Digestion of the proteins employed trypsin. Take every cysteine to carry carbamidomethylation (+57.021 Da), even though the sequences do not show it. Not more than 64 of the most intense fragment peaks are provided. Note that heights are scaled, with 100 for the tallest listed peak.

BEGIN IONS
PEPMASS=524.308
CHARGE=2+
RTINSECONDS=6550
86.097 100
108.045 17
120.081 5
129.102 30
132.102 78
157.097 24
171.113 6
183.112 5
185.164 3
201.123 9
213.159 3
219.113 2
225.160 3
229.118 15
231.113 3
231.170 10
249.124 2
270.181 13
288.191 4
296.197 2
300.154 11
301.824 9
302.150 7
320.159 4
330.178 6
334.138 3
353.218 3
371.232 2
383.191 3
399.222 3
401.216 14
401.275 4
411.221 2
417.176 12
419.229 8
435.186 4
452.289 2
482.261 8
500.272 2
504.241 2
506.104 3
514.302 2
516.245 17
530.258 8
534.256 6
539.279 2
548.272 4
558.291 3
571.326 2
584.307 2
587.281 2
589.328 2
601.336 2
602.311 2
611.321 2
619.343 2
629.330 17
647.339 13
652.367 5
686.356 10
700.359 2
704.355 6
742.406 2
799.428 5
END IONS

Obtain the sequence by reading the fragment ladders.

The precursor, m/z 524.308 with charge state 2+, has neutral mass 1046.601 Da.

Series: y; read from: C-terminus; start: water plus a proton (19.018):
y1 132.102: +113.084 = L/I
y2 231.170: +99.068 = V
y3 288.191: +57.021 = G
y4 401.275: +113.084 = L/I
Last y ion to MH+: 646.33 = a gap that this step does not resolve

Start at 1.007 (a proton) and follow the b series from the N-terminus:
b2 229.118: +228.111 = a gap consistent with D + L/I, or E + V, or M + P
b3 300.154: +71.036 = A
b5 548.272: +248.118 = a gap consistent with F + T
b6 647.339: +99.067 = V

From these steps alone: {228.111}A{248.118}VLGVL. Read L as L or I.

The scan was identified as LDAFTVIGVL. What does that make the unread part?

LD accounts for the 228.111 gap (calc. 228.111).
FT accounts for the 248.118 gap (calc. 248.116).
Total: 1046.601 Da calculated, 1046.601 Da from the precursor.

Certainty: secure, 99%
Fragment annotation:
132.102 y1 +L
231.170 y2 +V
288.191 y3 +G
401.275 y4 +I
229.118 b2 +LD
300.154 b3 +A
548.272 b5 +FT
647.339 b6 +V
213.159 y2-18
270.181 y3-18
530.258 b5-18
629.330 b6-18
742.406 b7-18
799.428 b8-18
201.123 a2
619.343 a6
129.102 int(GV-28)
157.097 int(GV)
171.113 int(IG)
219.113 int(AF)
231.113 int(FT-18)
249.124 int(FT)
302.150 int(AFT-18)
320.159 int(AFT)
334.138 int(DAF)
371.232 int(TVIG)
419.229 int(AFTV)
435.186 int(DAFT)
86.097 L/I immonium
120.081 F immonium